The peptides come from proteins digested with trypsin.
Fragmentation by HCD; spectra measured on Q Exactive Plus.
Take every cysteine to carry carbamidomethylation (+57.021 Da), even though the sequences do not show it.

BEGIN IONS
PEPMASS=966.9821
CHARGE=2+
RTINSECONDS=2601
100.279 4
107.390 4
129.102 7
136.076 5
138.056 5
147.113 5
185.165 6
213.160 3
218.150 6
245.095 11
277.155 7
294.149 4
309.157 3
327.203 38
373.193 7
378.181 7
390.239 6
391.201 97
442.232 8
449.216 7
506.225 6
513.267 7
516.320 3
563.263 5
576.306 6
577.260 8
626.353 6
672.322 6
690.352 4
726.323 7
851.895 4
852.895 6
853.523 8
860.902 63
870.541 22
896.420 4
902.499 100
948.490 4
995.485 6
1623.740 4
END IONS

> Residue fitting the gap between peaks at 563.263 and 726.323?
The distance between the peaks is 163.060, which fits the residue mass of tyrosine (Y), 163.063.

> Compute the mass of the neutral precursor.
1931.950 Da [(m/z − 1.00728) × 2].

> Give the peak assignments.
y1 +K at 147.113; y2 +A at 218.150; y3 +C at 378.181; y4 +A at 449.216; y5 +N at 563.263; y6 +Y at 726.323; y14 at 1623.740; y15^2 +P at 860.902; b2 +VL at 213.160; y1-H2O at 129.102; y15-H2O^2 at 851.895; a2 at 185.165; int PPN at 309.157; int QVY at 391.201; imm Y at 136.076

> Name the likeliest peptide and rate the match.
VLPPNTTQEQVYNACAK
Confidence: secure, 99%
Other candidates: n/a

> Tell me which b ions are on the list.
b2.